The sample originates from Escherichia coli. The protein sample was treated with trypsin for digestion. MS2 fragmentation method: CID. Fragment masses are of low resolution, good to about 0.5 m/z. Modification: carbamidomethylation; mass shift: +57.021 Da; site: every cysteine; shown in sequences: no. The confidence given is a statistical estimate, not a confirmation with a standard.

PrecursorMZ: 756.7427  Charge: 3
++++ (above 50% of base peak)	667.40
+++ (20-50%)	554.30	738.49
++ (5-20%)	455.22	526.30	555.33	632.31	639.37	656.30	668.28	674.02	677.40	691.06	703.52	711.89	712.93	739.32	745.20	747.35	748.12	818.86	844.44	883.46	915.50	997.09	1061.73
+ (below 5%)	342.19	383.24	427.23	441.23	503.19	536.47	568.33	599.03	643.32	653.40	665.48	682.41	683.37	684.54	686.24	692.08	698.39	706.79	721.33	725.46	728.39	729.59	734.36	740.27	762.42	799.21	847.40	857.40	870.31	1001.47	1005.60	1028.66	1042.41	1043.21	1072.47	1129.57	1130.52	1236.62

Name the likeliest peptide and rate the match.
IAELKPEM[Oxidation]SGPALAVIENLEK [near certain]

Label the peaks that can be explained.
427.23 is b4, 503.19 is y4, 599.03 is y11++, 632.31 is y5, 677.40 is b13++, 712.93 is b14++, 728.39 is y6-NH3, 745.20 is y6, 762.42 is b15++, 844.44 is y7, 857.40 is y16++, 883.46 is b17++, 915.50 is y8, 997.09 is b19++, 1028.66 is y9, 1061.73 is b20++, 1072.47 is b10

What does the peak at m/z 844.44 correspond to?
The signal at m/z 844.44 is annotated y7: the last 7 residues (VIENLEK), charge 1+.

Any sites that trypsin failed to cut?
Missed cleavages: none.

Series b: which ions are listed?
b4, b10, b13, b14, b15, b17, b19 and b20.